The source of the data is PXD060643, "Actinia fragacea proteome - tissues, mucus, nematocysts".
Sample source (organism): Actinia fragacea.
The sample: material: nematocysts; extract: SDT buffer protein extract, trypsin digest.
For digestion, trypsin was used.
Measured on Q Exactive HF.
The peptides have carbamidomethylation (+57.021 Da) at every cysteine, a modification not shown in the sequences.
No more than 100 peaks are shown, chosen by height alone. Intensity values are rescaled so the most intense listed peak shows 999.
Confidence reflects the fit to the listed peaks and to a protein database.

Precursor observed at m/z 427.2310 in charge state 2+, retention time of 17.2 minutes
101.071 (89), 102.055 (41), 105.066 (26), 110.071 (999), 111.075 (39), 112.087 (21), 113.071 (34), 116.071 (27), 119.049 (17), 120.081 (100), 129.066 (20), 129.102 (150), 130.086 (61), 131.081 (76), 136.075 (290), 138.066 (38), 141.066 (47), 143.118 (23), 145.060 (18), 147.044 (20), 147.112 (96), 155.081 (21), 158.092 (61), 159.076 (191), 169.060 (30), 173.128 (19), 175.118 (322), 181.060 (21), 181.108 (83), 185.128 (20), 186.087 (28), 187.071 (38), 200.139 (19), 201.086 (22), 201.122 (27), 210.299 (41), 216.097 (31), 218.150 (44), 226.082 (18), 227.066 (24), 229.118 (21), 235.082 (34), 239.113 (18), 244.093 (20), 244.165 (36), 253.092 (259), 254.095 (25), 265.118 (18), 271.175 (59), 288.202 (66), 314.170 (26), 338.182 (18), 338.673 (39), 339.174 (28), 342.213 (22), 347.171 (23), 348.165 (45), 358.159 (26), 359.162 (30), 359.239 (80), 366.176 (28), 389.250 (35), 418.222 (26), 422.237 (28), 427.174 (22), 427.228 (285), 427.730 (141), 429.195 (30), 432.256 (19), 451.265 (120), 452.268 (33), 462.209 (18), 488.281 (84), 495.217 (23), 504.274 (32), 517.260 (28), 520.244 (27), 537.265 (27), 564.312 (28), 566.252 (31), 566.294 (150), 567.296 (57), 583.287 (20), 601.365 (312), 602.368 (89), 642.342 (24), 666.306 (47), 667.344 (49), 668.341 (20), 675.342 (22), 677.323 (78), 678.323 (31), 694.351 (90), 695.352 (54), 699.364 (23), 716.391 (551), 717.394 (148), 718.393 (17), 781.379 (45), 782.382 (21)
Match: HDLEALR (99%)
Chemical formula: C36H60N12O12
Bonds covered: 6 of 6
Order not shown by the fragments: none
Peaks accounted for:
immonium H: 110.071
y6: 716.391
y1: 175.118
y5: 601.365
prec^2: 427.228
b2: 253.092
y6+i: 717.394
prec^2+i: 427.730
y5+i: 602.368
y4: 488.281
y3: 359.239
y2: 288.202
y1-17: 158.092
y2-17: 271.175
b3-18: 348.165
immonium E: 102.055
immonium H+i: 111.075
b2-18: 235.082
b5: 566.252
internal DLEA: 429.195
b3: 366.176
internal DL-28: 201.122
internal LEA: 314.170
prec-18^2: 418.222
internal DLE: 358.159
b2+i: 254.095
b4: 495.217
y6-17: 699.364
y3-17: 342.213
internal EA: 201.086
immonium R-17: 112.087
internal DL: 229.118
internal AL: 185.128
a3: 338.182
y6+2i: 718.393